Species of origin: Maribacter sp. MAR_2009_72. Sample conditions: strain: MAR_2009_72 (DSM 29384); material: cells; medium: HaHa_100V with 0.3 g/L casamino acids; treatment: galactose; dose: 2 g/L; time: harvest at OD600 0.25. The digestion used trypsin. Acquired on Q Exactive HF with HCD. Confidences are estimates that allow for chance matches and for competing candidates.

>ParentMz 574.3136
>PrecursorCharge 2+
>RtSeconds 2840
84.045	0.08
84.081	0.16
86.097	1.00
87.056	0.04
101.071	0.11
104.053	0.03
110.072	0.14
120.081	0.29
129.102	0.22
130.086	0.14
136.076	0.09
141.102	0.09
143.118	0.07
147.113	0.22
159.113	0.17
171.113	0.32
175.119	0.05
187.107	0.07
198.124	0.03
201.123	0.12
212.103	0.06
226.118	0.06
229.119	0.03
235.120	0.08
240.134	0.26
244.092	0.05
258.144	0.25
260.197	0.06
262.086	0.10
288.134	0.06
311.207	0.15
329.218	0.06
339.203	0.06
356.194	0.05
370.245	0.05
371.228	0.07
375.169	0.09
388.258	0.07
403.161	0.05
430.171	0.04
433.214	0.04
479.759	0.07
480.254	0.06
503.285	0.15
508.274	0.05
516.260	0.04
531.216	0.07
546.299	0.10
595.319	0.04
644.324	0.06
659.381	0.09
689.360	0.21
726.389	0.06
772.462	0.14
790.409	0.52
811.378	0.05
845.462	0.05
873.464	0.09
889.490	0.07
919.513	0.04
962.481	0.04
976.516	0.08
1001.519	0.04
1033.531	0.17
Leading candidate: LGSVTWDQIK selected as M+1
Confidence: probable
Modifications: none; Formula: C52H83N13O16; Matched intensity: 66%; Residues whose order the peaks leave open: none
What each peak is: 84.045 -> Q-NH3 immonium, 84.081 -> K-NH3 immonium, 86.097 -> L/I immonium, 101.071 -> Q immonium, 129.102 -> y1-H2O, 130.086 -> y1-NH3, 143.118 -> a2, 147.113 -> y1, 159.113 -> int SV-CO, 171.113 -> b2, 187.107 -> int SV, 201.123 -> int VT, 240.134 -> b3-H2O, 244.092 -> int DQ, 258.144 -> b3, 260.197 -> y2, 288.134 -> int TW, 339.203 -> b4-H2O, 370.245 -> y3-H2O, 371.228 -> y3-NH3, 388.258 -> y3, 403.161 -> int TWD, 430.171 -> int WDQ, 503.285 -> y4, 531.216 -> int TWDQ, 689.360 -> y5, 790.409 -> y6, 976.516 -> y8, 1033.531 -> y9
Another precursor seems to contribute: DIMRPLFQK/2 at m/z 574.32, with 229.119 -> b2, 516.260 -> b4, 873.464 -> b7, 919.513 -> y7, 1001.519 -> b8